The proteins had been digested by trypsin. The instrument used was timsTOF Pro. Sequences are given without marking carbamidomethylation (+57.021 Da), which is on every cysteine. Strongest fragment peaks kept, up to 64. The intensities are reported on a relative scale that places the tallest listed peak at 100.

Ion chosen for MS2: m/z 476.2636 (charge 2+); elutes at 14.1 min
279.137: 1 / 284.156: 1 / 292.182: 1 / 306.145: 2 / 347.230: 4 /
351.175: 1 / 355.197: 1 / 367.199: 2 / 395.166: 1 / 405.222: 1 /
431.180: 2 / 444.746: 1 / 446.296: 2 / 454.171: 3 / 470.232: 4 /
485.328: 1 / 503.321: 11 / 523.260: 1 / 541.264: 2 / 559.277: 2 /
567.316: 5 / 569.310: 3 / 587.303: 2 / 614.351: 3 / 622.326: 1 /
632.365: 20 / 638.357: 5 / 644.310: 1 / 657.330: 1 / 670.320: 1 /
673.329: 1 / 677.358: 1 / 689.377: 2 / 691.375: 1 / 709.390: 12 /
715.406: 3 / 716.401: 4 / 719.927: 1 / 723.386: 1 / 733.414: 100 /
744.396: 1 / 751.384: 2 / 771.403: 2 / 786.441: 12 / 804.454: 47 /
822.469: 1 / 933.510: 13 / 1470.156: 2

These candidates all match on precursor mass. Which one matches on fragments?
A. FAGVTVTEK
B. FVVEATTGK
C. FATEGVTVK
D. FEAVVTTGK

Answer C: FATEGVTVK.

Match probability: 0.99
Fragment ions: 347.230 y3 | 446.296 y4 | 503.321 y5 | 614.351 y6-H2O | 632.365 y6 | 715.406 y7-H2O | 733.414 y7 | 786.441 y8-H2O | 804.454 y8